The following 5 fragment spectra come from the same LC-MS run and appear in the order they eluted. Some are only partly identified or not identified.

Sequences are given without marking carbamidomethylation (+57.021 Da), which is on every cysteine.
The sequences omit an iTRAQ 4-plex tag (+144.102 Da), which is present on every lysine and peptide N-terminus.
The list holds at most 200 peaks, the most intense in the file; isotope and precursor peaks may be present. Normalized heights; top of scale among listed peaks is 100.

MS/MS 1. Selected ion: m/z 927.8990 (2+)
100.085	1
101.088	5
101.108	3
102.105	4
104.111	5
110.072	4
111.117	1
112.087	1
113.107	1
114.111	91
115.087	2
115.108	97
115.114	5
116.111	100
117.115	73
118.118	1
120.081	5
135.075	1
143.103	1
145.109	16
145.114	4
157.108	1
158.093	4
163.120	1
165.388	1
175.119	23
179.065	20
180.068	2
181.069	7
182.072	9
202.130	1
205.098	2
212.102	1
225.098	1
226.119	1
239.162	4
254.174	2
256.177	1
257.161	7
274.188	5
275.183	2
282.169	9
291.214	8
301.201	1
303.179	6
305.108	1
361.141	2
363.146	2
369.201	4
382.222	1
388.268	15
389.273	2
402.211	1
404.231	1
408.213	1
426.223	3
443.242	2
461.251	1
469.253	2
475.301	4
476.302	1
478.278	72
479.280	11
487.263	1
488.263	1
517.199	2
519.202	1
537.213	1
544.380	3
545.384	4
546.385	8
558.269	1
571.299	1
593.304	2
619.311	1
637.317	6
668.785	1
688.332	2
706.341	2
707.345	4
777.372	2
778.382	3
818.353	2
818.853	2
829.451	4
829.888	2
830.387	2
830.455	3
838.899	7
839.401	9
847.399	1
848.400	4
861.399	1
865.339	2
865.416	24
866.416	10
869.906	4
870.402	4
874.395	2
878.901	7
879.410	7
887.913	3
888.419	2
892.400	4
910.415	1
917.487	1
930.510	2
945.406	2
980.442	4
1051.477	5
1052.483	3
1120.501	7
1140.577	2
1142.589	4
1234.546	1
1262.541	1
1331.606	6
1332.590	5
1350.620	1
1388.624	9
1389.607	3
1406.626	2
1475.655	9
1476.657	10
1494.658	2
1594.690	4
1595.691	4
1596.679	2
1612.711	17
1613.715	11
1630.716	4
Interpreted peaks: y1 175.12; y2 274.19; y4 478.28; y5 593.30; y6 707.35; y7 778.38; y8 865.42; y9 980.44; y10 1051.48; b1 282.17; b2 369.20; b3 426.22; b5 637.32; y1-H2O 157.11; y1-NH3 158.09; y2-H2O 256.18; y2-NH3 257.16; y3-NH3 404.23; y4-NH3 461.25; y8-H2O 847.40; y11-H3PO4 1120.50; y12-H3PO4 1234.55; y13-H3PO4 1331.61; y14-H3PO4 1388.62; y15-H3PO4 1475.66; b3-H2O 408.21; b5-H2O 619.31; b6-H3PO4 706.34; b7-H3PO4 777.37; b8-H3PO4 892.40; b13-H3PO4 2+ 668.79; a1 254.17; precursor-H3PO4 2+ 878.90; GF internal 205.10; PN internal 212.10; imm H 110.07; imm R-NH3 112.09; imm F 120.08; whole tag 145.11; reporter 114.11; reporter 115.11; reporter 115.11; reporter 116.11; reporter 117.12; reporter 13C 118.12; y4 13C 479.28; y8 13C 866.42; precursor-H3PO4 2+ 13C 879.41; y10 13C 1052.48; y15-H3PO4 13C 1476.66
Candidate sequences:
1. HSGPNS(ph)ADSANDGFVR (firm, 99%)
Modified residues: phosphorylation on S6 | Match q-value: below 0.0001

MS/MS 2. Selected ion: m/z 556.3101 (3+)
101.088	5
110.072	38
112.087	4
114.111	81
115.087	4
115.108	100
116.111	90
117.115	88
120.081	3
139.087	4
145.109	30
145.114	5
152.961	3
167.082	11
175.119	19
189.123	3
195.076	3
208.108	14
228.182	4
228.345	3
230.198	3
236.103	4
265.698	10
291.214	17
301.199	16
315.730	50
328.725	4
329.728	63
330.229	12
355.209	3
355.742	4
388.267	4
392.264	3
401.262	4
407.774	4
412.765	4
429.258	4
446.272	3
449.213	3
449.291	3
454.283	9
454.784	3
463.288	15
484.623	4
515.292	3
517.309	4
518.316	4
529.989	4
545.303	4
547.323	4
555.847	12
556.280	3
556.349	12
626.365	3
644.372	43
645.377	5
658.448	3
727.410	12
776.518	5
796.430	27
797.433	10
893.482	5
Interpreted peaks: y2 189.12; y4 446.27; y5 547.32; y6 644.37; b2 2+ 265.70; b3 658.45; b3 2+ 329.73; y6-H2O 626.37; y7-H3PO4 727.41; b5-H2O 2+ 412.77; b6-H3PO4 2+ 463.29; a1 230.20; PTR internal 355.21; imm R-NH3 112.09; whole tag 145.11; reporter 114.11; reporter 115.11; reporter 116.11; reporter 117.12; b3 2+ 13C 330.23; y6 13C 645.38
Candidate sequences:
1. LKQPST(ph)PTRTAV (fair, 70%)
2. LKQPS(ph)TPTRTAV (speculative, 25%)
These differ only in where the modification sits.

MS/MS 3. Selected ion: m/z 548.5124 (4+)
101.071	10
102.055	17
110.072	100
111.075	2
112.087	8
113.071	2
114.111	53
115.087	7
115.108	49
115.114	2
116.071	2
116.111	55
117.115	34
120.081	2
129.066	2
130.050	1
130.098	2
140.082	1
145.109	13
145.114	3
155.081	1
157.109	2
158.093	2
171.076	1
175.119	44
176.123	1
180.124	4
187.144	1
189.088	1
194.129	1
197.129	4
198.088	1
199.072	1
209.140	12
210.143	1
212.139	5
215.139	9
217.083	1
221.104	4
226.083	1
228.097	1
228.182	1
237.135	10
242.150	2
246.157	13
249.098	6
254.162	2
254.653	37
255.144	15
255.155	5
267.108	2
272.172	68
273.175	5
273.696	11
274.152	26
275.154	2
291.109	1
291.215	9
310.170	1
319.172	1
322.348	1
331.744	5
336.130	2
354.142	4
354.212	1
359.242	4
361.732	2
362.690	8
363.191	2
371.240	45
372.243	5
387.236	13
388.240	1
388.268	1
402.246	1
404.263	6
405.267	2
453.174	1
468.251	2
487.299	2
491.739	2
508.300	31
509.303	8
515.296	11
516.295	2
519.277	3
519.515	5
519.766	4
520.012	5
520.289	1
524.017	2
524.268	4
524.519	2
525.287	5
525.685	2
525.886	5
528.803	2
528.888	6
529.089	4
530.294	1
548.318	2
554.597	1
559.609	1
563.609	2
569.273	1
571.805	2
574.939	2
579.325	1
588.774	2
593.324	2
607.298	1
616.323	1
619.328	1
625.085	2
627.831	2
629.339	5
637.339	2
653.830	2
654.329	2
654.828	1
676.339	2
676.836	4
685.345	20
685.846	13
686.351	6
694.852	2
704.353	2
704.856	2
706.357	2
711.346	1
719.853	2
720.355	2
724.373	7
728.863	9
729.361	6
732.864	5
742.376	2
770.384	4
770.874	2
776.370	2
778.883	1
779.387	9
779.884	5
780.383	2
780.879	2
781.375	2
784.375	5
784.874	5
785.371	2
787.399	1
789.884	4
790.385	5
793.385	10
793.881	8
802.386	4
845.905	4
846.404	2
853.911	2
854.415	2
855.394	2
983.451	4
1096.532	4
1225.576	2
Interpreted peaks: y1 175.12; y2 272.17; y3 371.24; y4 508.30; y4 2+ 254.65; y5 637.34; y5 2+ 319.17; y6 724.37; y6 2+ 362.69; b1 274.15; b2 387.24; b3 515.30; b4 629.34; b8 2+ 528.80; b9 2+ 593.32; y1-H2O 157.11; y1-NH3 158.09; y2-H2O 254.16; y2-NH3 255.14; y3-NH3 354.21; y5-H2O 619.33; y5-H2O 2+ 310.17; y6-H2O 706.36; y11-H3PO4 2+ 653.83; y12-H3PO4 2+ 704.35; y13-H3PO4 2+ 732.86; y14-H3PO4 2+ 789.88; y15-H3PO4 2+ 853.91; b6-NH3 770.38; b8-NH3 2+ 520.29; b10-H3PO4 2+ 627.83; b11-H3PO4 2+ 685.35; b12-H3PO4 2+ 728.86; b13-H3PO4 2+ 793.39; a1 246.16; a2 359.24; a3 487.30; precursor-H3PO4 4+ 524.02; TL-CO internal 187.14; SE-CO internal 189.09; VP internal 197.13; SE-H2O internal 199.07; HV-CO internal 209.14; TL internal 215.14; SE internal 217.08; HV internal 237.14; IQ internal 242.15; EH-H2O internal 249.10; EH internal 267.11; SEH-H2O internal 336.13; SEH internal 354.14; imm Q 101.07; imm E 102.06; imm H 110.07; imm R-NH3 112.09; whole tag 145.11; reporter 114.11; reporter 115.11; reporter 115.11; reporter 116.11; reporter 117.12; imm H 13C 111.08; y1 13C 176.12; HV-CO internal 13C 210.14; y4 2+ 13C 255.16; y2 13C 273.18; b1 13C 275.15; y6 2+ 13C 363.19; y3 13C 372.24; b2 13C 388.24; y4 13C 509.30; b3 13C 516.30; precursor-H3PO4 4+ 13C 524.27; precursor-H3PO4 4+ 13C2 524.52; y11-H3PO4 2+ 13C 654.33; y11-H3PO4 2+ 13C2 654.83; b11-H3PO4 2+ 13C 685.85; b11-H3PO4 2+ 13C2 686.35; y12-H3PO4 2+ 13C 704.86; b12-H3PO4 2+ 13C 729.36; y14-H3PO4 2+ 13C 790.39; b13-H3PO4 2+ 13C 793.88; y15-H3PO4 2+ 13C 854.42
Candidate sequences:
1. EIQNGTLRES(ph)DSEHVPR (firm, 99%)
Modified residues: phosphorylation on S10 | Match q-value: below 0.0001

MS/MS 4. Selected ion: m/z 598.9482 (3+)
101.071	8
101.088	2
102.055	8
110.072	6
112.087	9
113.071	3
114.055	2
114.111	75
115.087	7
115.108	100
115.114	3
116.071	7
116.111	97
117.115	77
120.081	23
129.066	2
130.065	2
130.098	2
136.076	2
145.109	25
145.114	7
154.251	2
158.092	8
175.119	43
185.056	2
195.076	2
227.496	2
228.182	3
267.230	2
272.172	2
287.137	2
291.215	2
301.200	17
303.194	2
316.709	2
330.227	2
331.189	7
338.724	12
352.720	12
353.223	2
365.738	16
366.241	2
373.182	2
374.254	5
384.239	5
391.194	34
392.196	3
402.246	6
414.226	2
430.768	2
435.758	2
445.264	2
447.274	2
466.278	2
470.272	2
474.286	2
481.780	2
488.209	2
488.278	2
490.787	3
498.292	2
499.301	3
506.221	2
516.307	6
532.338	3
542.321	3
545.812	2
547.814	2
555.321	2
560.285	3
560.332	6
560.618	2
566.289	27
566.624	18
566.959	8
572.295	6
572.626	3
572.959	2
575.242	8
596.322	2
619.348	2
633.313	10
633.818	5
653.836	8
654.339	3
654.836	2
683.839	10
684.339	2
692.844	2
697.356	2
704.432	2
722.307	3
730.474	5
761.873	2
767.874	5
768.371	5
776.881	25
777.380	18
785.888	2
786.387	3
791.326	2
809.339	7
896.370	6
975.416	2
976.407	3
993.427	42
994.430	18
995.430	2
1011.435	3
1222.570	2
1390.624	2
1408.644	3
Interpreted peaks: y1 175.12; y3 391.19; y4 506.22; b1 331.19; b3 704.43; b3 2+ 352.72; b6 2+ 488.28; y1-NH3 158.09; y2-NH3 287.14; y3-H2O 373.18; y4-H2O 488.21; y5-H3PO4 575.24; y6-H3PO4 722.31; y7-H3PO4 809.34; y8-H3PO4 896.37; y9-H3PO4 993.43; y10-H3PO4 2+ 633.31; y11-H3PO4 2+ 683.84; b2-H2O 414.23; b5-H2O 2+ 435.76; b8-H3PO4 2+ 596.32; b9-H3PO4 2+ 653.84; b10-H3PO4 2+ 697.36; b11-H3PO4 2+ 761.87; a1 303.19; precursor-H3PO4 3+ 566.29; TK internal 374.25; imm E 102.06; imm R-NH3 112.09; imm F 120.08; whole tag 145.11; reporter 114.11; reporter 115.11; reporter 115.11; reporter 116.11; reporter 117.12; b3 2+ 13C 353.22; y3 13C 392.20; precursor-H3PO4 3+ 13C 566.62; precursor-H3PO4 3+ 13C2 566.96; y10-H3PO4 2+ 13C 633.82; b9-H3PO4 2+ 13C 654.34; b9-H3PO4 2+ 13C2 654.84; y11-H3PO4 2+ 13C 684.34; y9-H3PO4 13C 994.43; y9-H3PO4 13C2 995.43
Candidate sequences:
1. WTKPSSFS(ph)DSER (firm, 99%)
Modified residues: phosphorylation on S8 | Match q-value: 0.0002

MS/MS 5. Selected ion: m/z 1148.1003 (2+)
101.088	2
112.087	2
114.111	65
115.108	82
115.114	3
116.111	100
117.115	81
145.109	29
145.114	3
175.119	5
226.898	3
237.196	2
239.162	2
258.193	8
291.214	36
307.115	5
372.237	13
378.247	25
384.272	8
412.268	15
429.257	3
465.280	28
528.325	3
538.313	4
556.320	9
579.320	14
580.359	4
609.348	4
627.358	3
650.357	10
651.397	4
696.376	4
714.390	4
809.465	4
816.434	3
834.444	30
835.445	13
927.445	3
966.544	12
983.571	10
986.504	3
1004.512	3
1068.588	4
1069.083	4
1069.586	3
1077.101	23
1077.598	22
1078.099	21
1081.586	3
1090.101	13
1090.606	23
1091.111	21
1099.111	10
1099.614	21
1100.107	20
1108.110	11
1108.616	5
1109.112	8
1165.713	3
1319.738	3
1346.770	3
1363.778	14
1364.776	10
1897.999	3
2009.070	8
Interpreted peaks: y1 291.21; y2 378.25; y3 465.28; y4 579.32; y5 650.36; y7 834.44; b1 258.19; b3 372.24; b5 556.32; b6 627.36; b7 714.39; b9 983.57; y7-H2O 816.43; y9-H3PO4 1004.51; b5-H2O 538.31; b6-H2O 609.35; b7-H2O 696.38; b8-H2O 809.47; b9-NH3 966.54; b13-H3PO4 1363.78; a5 528.33; precursor-H3PO4 2+ 1099.11; imm R-NH3 112.09; whole tag 145.11; reporter 114.11; reporter 115.11; reporter 115.11; reporter 116.11; reporter 117.12; y7 13C 835.45; precursor-H3PO4 2+ 13C 1099.61; precursor-H3PO4 2+ 13C2 1100.11; b13-H3PO4 13C 1364.78
Candidate sequences:
1. LGGPSASLRPLTS(ph)PSANSSK (good, 95%)
Modified residues: phosphorylation on S13

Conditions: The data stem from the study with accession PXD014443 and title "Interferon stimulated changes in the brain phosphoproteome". Species sampled: Mus musculus. Experimental condition: material: primary astrocytes; extract: singly phosphorylated peptides; fraction: 2. Digest: trypsin. Instrument: Q Exactive.